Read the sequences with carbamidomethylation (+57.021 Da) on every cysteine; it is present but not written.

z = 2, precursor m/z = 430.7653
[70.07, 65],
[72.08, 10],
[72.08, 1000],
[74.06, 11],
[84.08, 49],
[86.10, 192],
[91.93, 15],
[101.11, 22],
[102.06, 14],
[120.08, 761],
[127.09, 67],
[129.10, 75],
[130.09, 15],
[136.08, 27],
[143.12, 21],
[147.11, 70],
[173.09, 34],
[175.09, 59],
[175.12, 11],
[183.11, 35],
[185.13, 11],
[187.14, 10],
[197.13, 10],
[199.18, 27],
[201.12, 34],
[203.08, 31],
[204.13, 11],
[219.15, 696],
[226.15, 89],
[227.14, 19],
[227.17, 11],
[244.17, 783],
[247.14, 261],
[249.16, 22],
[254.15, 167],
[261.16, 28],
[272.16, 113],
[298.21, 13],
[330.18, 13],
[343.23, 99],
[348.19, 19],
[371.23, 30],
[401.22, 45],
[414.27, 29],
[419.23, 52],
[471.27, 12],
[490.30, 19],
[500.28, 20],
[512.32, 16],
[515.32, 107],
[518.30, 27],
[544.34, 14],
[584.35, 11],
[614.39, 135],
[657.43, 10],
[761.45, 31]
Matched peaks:
y(1) +K: 147.11
y(2) +P: 244.17
y(3) +V: 343.23
y(4) +A: 414.27
y(5) +T: 515.32
y(6) +V: 614.39
y(7) +F: 761.45
b(2) +VF: 247.14
b(5) +VTA: 518.30
y(1)-H2O: 129.10
y(1)-NH3: 130.09
y(2)-H2O: 226.15
y(2)-NH3: 227.14
y(5)-H2O 2+: 249.16
b(5)-H2O: 500.28
a(2): 219.15
a(5): 490.30
int. TA: 173.09
int. VT-H2O: 183.11
int. VP: 197.13
int. VT: 201.12
int. VTA-H2O: 254.15
int. VTA: 272.16
int. FVT-H2O: 330.18
int. FVT: 348.19
int. VTAV: 371.23
int. FVTA: 419.23
Imm-P: 70.07
Imm-V: 72.08
Imm-T: 74.06
Imm-K-NH3: 84.08
Imm-K: 101.11
Imm-F: 120.08
Candidates, best first:
* VFVTAVPK | 0.99
Modified residues: none; Formula: C42H69N9O10; Calculated mass: 859.5167 Da; Precursor mass error: -0.8 ppm; Explained intensity: 88%; Cleavages seen: 7 of 7; From protein: Type IV pilus assembly protein PilM (Cthe_0656, A3DD62); Protein positions: 142-149; Taxon: Acetivibrio thermocellus; Precursor neutral mass: 859.516 Da

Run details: The sample: organism: SEM1b microbial consortium (Ruminiclostridium thermocellum, Coprothermobacter proteolyticus, Methanothermobacter thermautotrophicus and others); material: cells from culture; medium: spruce cellulose medium; time: 18 h. For digestion, trypsin was used. MS/MS on Q Exactive, fragmentation by HCD.